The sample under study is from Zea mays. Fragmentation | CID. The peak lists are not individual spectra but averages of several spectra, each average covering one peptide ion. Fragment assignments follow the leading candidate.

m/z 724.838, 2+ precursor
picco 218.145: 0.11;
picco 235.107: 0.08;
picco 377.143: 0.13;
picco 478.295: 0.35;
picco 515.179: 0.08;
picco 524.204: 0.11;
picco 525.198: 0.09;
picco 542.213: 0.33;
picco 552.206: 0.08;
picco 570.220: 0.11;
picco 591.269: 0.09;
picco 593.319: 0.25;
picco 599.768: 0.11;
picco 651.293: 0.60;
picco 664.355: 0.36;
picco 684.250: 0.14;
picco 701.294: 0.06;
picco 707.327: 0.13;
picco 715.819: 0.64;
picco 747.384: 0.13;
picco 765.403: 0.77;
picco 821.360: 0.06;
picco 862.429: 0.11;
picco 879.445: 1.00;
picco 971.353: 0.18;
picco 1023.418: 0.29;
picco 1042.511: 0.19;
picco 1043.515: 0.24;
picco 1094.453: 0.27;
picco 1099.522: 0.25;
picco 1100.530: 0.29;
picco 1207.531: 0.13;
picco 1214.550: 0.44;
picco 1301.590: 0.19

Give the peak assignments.
y2 218.15
b2 235.11
y4 478.30
a5 542.21
b5-H2O 552.21
b5 570.22
y5 593.32
y12++ 651.29
y6 664.36
b6 684.25
precursor-H2O++ 715.82
y7-H2O 747.38
y7 765.40
y8-NH3 862.43
y8 879.45
b9 971.35
y9 1042.51
y9 isotope 1043.52
y10 1099.52
y10 isotope 1100.53
y11 1214.55
y12 1301.59

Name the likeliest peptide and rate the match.
  FSN(deam)GYNTADFIAK	0.99